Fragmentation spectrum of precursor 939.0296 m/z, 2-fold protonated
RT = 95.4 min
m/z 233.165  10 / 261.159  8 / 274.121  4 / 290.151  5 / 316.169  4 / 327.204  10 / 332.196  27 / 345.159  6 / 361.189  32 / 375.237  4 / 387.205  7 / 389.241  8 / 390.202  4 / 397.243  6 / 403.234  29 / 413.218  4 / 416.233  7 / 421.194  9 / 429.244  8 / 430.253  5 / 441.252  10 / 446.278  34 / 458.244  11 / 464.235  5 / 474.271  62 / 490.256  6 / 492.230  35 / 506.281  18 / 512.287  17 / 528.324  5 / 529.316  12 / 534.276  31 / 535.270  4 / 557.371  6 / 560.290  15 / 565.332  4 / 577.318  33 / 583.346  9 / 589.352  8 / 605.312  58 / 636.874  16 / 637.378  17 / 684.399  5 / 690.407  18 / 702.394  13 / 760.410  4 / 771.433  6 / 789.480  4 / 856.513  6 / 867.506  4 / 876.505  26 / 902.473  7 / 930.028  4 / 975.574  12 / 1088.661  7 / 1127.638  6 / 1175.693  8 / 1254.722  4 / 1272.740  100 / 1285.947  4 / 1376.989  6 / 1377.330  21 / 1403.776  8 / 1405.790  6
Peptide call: IFAAAMPSLVSVTSLLEK
How sure: high
Could also be: n/a
PTMs: none; Matched intensity: 66%; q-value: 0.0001; Observed mass: 1876.045 Da; Stretches of unproven order: I1-F2, S14-L15, L16-K18
Peak labels: 233.165: a2, 261.159: b2, 274.121: AAM internal, 290.151: FAA internal, 332.196: b3, 345.159: AAAM internal, 361.189: FAAA internal, 375.237: a4, 389.241: y3, 397.243: PSLV internal, 403.234: b4, 446.278: a5, 474.271: b5, 577.318: a6, 583.346: PSLVSV internal, 589.352: y5, 605.312: b6, 636.874: y12++, 637.378: y12++ 13C, 690.407: y6, 702.394: y13++, 789.480: y7, 876.505: y8, 902.473: b9, 930.028: parent-H2O++, 975.574: y9, 1088.661: y10, 1175.693: y11, 1254.722: y12-H2O, 1272.740: y12, 1403.776: y13

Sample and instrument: The sample was prepared from Adineta vaga. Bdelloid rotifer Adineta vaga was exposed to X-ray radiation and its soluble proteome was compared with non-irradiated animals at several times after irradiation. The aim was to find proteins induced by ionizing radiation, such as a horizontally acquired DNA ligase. Soluble protein extraction by Dounce lysis, dialysis, FASP tryptic digestion, nanoUHPLC (C18 25 cm) on timsTOF Pro (Bruker) nanoLC-MS/MS. The sample: material: whole animal soluble protein extract. Cleavage enzyme: trypsin. Which instrument? timsTOF Pro.